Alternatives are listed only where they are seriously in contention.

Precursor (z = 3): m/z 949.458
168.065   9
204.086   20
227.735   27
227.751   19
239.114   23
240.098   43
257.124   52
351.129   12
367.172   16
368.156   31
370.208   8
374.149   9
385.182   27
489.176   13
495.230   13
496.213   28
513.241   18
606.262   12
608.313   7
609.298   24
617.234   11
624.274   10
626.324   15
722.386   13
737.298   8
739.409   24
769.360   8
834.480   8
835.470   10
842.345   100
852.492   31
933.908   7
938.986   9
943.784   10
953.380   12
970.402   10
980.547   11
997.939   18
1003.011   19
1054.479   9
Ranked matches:
#1 QQQQLLIQQQQQQQQQPQQN(+0.98)HMS (prob. 0.98)
Calculated monoisotopic mass: 2845.3526 Da; Explained intensity: 82%; Precursor neutral mass: 2845.352 Da; Stretches of unproven order: P17-Q18, H21-S23
Fragment ions: b2-H2O (239.114); b2-NH3 (240.098); b2 (257.124); b3-H2O (367.172); b3-NH3 (368.156); int QQL (370.208); y3 (374.149); b3 (385.182); y4 (489.176); b4-H2O (495.230); b4-NH3 (496.213); b4 (513.241); int PQQN(+0.98)H (606.262); b5-H2O (608.313); b5-NH3 (609.298); y5 (617.234); b5 (626.324); b6-NH3 (722.386); int PQQN(+0.98)HM (737.298); b6 (739.409); b7-H2O (834.480); b7-NH3 (835.470); y7 (842.345); b7 (852.492); y15^2 (933.908); parent-NH3^3 (943.784); y8-NH3 (953.380); y8 (970.402); b8 (980.547); y16^2 (997.939); y17^2 (1054.479)

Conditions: Enzyme: trypsin. Which fragmentation method? HCD.